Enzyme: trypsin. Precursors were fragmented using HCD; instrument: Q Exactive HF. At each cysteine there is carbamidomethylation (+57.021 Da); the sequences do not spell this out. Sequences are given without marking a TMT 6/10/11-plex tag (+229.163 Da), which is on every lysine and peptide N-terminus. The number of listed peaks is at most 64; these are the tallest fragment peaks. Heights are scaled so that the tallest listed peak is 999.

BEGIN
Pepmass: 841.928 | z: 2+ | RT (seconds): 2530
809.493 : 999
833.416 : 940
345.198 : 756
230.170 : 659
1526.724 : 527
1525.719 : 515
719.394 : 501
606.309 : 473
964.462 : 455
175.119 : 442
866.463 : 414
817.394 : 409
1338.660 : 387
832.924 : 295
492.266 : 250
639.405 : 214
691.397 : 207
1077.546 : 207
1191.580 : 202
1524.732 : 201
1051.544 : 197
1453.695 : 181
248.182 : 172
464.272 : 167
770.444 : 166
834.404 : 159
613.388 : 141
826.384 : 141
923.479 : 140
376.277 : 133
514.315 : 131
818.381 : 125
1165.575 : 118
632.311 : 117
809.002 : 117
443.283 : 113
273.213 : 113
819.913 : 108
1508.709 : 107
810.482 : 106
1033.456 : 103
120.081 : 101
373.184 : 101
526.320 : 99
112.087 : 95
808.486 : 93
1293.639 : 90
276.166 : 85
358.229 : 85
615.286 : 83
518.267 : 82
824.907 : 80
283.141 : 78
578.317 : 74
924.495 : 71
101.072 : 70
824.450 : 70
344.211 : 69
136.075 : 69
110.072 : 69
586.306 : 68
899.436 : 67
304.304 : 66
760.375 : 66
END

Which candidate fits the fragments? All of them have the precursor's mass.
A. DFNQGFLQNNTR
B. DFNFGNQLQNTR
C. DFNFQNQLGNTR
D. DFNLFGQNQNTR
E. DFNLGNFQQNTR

Result: D, DFNLFGQNQNTR. Looking at matched b and y ions, we get 12 for A, 12 for B, 10 for C, 19 for D and 14 for E.

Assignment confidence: very strong, 99%
Fragment annotation: 833.416 is precursor-NH3^2; 345.198 is b1; 230.170 is intact tag; 719.394 is b4; 606.309 is b3; 964.462 is y8; 175.119 is y1; 866.463 is b5; 817.394 is y7; 1338.660 is y11; 832.924 is precursor-H2O^2; 492.266 is b2; 691.397 is a4; 1077.546 is y9; 1191.580 is y10; 1051.544 is b7; 464.272 is a2; 923.479 is b6; 1165.575 is b8; 632.311 is y5; 120.081 is imm F; 373.184 is y3-NH3; 112.087 is imm R-NH3; 1293.639 is b9; 276.166 is y2; 615.286 is y5-NH3; 518.267 is y4; 578.317 is a3; 101.072 is imm Q; 760.375 is y6